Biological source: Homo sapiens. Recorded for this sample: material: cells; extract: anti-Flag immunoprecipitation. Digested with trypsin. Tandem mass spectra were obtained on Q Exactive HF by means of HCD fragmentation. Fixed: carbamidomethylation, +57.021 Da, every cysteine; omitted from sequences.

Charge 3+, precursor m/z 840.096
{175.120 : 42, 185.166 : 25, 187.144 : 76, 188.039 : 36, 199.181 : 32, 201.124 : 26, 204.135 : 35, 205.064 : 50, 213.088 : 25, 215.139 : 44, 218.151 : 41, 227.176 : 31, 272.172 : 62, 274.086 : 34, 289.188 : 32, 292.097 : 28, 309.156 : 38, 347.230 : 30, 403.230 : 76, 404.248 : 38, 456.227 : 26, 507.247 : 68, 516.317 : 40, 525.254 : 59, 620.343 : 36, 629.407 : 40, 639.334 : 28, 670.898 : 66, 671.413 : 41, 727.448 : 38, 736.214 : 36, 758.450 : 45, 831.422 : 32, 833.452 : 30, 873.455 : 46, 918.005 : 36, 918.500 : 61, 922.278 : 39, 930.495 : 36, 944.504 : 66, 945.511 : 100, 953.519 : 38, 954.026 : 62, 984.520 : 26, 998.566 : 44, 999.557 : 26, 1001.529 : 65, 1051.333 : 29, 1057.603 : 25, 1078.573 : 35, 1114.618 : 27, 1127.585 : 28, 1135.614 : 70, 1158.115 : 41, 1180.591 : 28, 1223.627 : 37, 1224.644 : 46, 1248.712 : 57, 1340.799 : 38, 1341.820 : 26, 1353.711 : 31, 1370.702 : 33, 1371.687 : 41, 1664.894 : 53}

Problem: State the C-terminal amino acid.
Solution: Lysine (K).

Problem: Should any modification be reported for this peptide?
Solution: Yes, as follows: oxidation on M2.

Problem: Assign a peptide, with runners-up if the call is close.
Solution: GM(ox)SASYAGISETVIHFVIYESIK, 99%

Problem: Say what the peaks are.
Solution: b2 205.064, b3-H2O 274.086, b3 292.097, y3 347.230, y5 639.334, y16²⁺ 918.005, y16²⁺+i 918.500, y17-H2O²⁺ 944.504, y17²⁺ 953.519, y17²⁺+i 954.026, y8 998.566, y19²⁺ 1078.573, y9 1135.614, y10 1248.712, y14 1664.894

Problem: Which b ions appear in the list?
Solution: b2 and b3.

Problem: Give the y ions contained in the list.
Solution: y3, y5, y8, y9, y10, y14, y16, y17 and y19.

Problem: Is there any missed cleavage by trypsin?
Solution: Missed cleavages: none.

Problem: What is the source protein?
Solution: Solute carrier family 25 member 36 (SLC25A36, Q96CQ1), residues 179 to 201.